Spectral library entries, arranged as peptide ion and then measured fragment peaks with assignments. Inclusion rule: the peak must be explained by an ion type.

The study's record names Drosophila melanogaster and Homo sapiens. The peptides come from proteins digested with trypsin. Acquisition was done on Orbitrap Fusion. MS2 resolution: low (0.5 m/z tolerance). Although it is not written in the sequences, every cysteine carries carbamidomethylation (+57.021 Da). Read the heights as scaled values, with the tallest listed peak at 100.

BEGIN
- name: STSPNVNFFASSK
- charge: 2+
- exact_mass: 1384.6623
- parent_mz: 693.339
| 质荷比 | 相对强度 | 归属 |
| ---: | ---: | ---: |
| 120.09 | 14 | F immonium |
| 129.07 | 15 | y1-H2O |
| 147.02 | 9 | y1 |
| 161.05 | 4 | a2 |
| 171.01 | 10 | b2-H2O |
| 257.99 | 7 | b3-H2O |
| 321.04 | 4 | y3 |
| 392.14 | 5 | y4 |
| 539.09 | 5 | y5 |
| 555.71 | 19 | y10²⁺ |
| 558.18 | 100 | a6 |
| 599.19 | 4 | y11²⁺ |
| 683.99 | 8 | p-H2O²⁺ |
| 686.25 | 6 | y6 |
| 800.21 | 10 | y7 |
| 801.17 | 5 | y7+i |
| 819.23 | 4 | a8 |
| 899.34 | 7 | y8 |
| 900.27 | 5 | y8+i |
| 1110.37 | 7 | y10 |
| 1111.31 | 5 | y10+i |
END
Conf.: 99%

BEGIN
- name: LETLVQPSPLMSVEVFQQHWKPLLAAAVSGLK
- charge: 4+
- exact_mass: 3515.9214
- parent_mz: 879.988
| 质荷比 | 相对强度 | 归属 |
| ---: | ---: | ---: |
| 215.11 | 37 | a2 |
| 243.09 | 25 | b2 |
| 326.17 | 24 | b3-H2O |
| 344.15 | 32 | b3 |
| 429.15 | 10 | a4 |
| 439.17 | 15 | b4-H2O |
| 457.20 | 9 | b4 |
| 528.24 | 7 | a5 |
| 538.23 | 8 | b5-H2O |
| 556.27 | 12 | b5 |
| 666.28 | 12 | b6-H2O |
| 684.22 | 7 | b6 |
| 716.46 | 7 | y8 |
| 813.79 | 10 | y22³⁺ |
| 873.98 | 14 | y16²⁺ |
| 884.18 | 100 | y24³⁺ |
| 945.50 | 83 | y26³⁺ |
| 997.12 | 14 | y18²⁺ |
| 1039.48 | 25 | y11 |
| 1040.49 | 13 | y11+i |
| 1052.64 | 11 | y19-H2O²⁺ or y29-H2O³⁺ |
| 1061.66 | 32 | y19²⁺ |
| 1082.69 | 8 | b19²⁺ |
| 1111.31 | 12 | y20²⁺ |
| 1154.84 | 36 | y21²⁺ |
| 1167.62 | 7 | y12 |
| 1220.20 | 17 | y22²⁺ |
END
Conf.: 99%

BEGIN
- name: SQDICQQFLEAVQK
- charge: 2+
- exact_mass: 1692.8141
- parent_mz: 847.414
| 质荷比 | 相对强度 | 归属 |
| ---: | ---: | ---: |
| 147.10 | 24 | y1 |
| 199.09 | 13 | b2-NH3 |
| 216.07 | 40 | b2 |
| 257.18 | 17 | y2-H2O |
| 258.11 | 22 | y2-NH3 |
| 275.13 | 24 | y2 |
| 314.05 | 22 | b3-NH3 |
| 331.06 | 100 | b3 |
| 374.21 | 15 | y3 |
| 416.13 | 24 | a4 |
| 444.16 | 23 | b4 |
| 445.21 | 39 | y4 |
| 446.18 | 14 | y4+i |
| 574.21 | 28 | y5 |
| 586.20 | 13 | b5-H2O |
| 587.20 | 20 | b5-NH3 |
| 687.24 | 23 | y6 |
| 834.29 | 30 | y7 |
| 1250.44 | 31 | y10 |
| 1251.42 | 17 | y10+i |
END
Conf.: 99%

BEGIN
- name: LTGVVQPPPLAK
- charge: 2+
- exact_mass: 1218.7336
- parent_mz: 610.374
| 质荷比 | 相对强度 | 归属 |
| ---: | ---: | ---: |
| 129.14 | 15 | y1-H2O |
| 147.12 | 5 | y1 |
| 187.14 | 13 | a2 |
| 197.10 | 5 | b2-H2O |
| 215.14 | 16 | b2 |
| 244.12 | 4 | a3 |
| 254.16 | 15 | b3-H2O |
| 272.14 | 7 | b3 |
| 343.19 | 19 | a4 |
| 353.25 | 5 | b4-H2O |
| 371.21 | 13 | b4 |
| 428.24 | 9 | y4 |
| 442.22 | 5 | a5 |
| 470.24 | 4 | b5 |
| 525.26 | 17 | y5 |
| 526.23 | 5 | y5+i |
| 601.39 | 7 | p-H2O²⁺ |
| 604.30 | 10 | y6-H2O |
| 622.29 | 100 | y6 |
| 623.31 | 25 | y6+i |
| 678.25 | 5 | b7-NH3 |
| 695.27 | 7 | b7 |
| 733.32 | 22 | y7-NH3 |
| 734.31 | 6 | y7-NH3+i |
| 750.33 | 7 | y7 |
| 849.40 | 16 | y8 |
| 850.36 | 7 | y8+i |
| 1005.49 | 14 | y10 |
| 1006.49 | 6 | y10+i |
END
Conf.: 99%